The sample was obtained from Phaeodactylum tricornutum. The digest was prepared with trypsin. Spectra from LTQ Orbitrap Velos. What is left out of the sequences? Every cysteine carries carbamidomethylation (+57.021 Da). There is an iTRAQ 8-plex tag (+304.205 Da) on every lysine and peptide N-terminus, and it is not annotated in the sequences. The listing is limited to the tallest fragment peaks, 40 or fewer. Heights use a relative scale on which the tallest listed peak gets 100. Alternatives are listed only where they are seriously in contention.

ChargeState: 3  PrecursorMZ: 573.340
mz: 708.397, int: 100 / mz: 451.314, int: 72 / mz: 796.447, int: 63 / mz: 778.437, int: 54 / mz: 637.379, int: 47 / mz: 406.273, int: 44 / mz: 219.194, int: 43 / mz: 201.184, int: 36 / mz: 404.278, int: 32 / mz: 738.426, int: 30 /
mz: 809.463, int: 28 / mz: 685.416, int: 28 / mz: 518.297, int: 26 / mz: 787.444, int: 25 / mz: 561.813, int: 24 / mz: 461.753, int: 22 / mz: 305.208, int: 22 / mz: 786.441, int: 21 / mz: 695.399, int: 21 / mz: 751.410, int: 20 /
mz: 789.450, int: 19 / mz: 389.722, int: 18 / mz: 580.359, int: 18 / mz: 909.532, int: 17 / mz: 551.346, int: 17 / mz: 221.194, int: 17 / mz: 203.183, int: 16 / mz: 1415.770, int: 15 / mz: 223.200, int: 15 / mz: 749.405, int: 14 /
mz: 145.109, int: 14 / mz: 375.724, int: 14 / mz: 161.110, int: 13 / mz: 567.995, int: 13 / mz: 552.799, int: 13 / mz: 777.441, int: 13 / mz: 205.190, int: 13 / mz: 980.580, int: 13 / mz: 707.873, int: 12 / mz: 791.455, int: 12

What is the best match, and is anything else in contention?
VFSGTIATGQ(deam)K [0.99]

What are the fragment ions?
{"b1": 404.278, "y1": 451.314, "b2": 551.346, "y2": 580.359, "y3": 637.379, "b4": 695.399, "y4": 738.426, "b5-H2O": 778.437, "y5-H2O": 791.455, "b5": 796.447, "y5": 809.463, "b6": 909.532}